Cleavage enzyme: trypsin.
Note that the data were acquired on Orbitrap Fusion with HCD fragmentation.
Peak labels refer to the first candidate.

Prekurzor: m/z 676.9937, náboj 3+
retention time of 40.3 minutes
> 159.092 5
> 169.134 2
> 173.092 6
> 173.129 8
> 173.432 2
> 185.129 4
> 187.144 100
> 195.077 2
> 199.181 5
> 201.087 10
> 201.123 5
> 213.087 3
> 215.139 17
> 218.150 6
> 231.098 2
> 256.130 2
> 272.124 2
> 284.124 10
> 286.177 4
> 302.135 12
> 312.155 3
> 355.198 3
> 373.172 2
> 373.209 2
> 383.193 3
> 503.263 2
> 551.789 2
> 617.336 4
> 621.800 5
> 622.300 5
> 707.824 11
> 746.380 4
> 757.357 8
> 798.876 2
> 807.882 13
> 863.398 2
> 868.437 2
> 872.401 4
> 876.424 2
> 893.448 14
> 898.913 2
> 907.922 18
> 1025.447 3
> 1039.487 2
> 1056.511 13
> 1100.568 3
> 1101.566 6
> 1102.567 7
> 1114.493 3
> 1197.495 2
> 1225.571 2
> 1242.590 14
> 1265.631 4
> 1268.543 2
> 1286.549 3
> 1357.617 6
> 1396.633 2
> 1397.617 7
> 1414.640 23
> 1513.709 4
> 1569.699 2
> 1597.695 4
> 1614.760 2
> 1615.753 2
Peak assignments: 218.150 y2 +AK, 746.380 y7, 893.448 y8 +F, 1056.511 y9 +Y, 1242.590 y10 +W, 621.800 y10^2+, 1357.617 y11 +D, 1414.640 y12 +G, 707.824 y12^2+, 1513.709 y13 +V, 757.357 y13^2+, 1614.760 y14 +T, 807.882 y14^2+, 872.401 y15^2+ +E, 907.922 y16^2+ +A, 215.139 b2 +TI, 286.177 b3 +A, 201.123 y2-17, 876.424 y8-17, 1039.487 y9-17, 1225.571 y10-17, 1396.633 y12-18, 1397.617 y12-17, 798.876 y14-18^2+, 863.398 y15-18^2+, 898.913 y16-18^2+, 187.144 a2, 173.092 int AE-28, 185.129 int IA, 201.087 int AE, 213.087 int ET-18, 231.098 int ET, 272.124 int VGD, 284.124 int AET-18, 302.135 int AET, 373.172 int TVGD, 159.092 imm W, 622.300 y10^2+ isotope, 1615.753 y14 isotope
Candidate: TIAETVGDWYFGRGEEAK (confidence 0.99)
Formula: C91H133N23O30
Monoisotopic mass: 2027.9589 Da
Explained intensity: 81%
Bonds covered: 11 of 17
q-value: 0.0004
Residues the ladder does not order: T1-I2, G12-E16, A17-K18